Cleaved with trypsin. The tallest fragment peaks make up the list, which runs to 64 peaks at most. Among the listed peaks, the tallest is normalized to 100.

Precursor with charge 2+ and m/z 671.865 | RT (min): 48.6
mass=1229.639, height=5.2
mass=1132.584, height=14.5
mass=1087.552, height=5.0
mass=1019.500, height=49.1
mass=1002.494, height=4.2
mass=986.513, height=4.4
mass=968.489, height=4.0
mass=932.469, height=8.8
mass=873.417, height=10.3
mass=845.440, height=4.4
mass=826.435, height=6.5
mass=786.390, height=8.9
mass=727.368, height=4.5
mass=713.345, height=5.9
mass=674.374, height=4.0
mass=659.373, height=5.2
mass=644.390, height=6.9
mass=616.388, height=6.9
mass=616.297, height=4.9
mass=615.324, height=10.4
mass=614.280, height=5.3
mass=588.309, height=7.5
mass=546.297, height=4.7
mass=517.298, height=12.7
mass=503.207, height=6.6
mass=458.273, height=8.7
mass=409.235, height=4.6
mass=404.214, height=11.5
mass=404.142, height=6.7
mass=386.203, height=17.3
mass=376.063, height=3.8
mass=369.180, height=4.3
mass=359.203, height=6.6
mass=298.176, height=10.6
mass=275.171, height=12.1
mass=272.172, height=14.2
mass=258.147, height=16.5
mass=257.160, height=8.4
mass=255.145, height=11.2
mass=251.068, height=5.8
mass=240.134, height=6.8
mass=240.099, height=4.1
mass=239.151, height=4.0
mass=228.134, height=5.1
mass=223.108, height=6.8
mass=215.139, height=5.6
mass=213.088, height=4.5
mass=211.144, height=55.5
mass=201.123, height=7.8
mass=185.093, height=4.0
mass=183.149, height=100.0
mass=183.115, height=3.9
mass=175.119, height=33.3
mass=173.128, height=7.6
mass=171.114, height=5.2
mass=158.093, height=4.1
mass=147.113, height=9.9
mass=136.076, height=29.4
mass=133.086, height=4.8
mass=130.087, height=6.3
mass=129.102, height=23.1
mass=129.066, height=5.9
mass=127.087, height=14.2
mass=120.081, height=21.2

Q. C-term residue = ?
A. It is lysine (K).

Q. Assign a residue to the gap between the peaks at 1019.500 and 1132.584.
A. Gap: 113.084 | Match: leucine or isoleucine (L/I) | Residue mass: 113.084

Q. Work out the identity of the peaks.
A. 129.102: y1-H2O; 130.087: y1-NH3; 147.113: y1; 173.128: internal-IS-CO; 183.115: internal-IS-H2O; 183.149: a2; 201.123: internal-IS; 211.144: b2; 257.160: y2-H2O; 258.147: y2-NH3; 275.171: y2; 298.176: internal-PIS; 386.203: y3-H2O; 404.142: internal-SSND; 404.214: y3; 517.298: y4; 614.280: internal-PISSND; 615.324: y11++; 727.368: b7; 826.435: b8; 845.440: y7; 932.469: y8; 1019.500: y9; 1132.584: y10; 1229.639: y11

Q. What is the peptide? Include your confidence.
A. IPISSNDVIEQK
Est. probability: 0.99
Likely interfering peptide: GSITLSPFHTER (2+, m/z 672.85): 175.119: y1; 786.390: y6; 873.417: y7; 986.513: y8; 1087.552: y9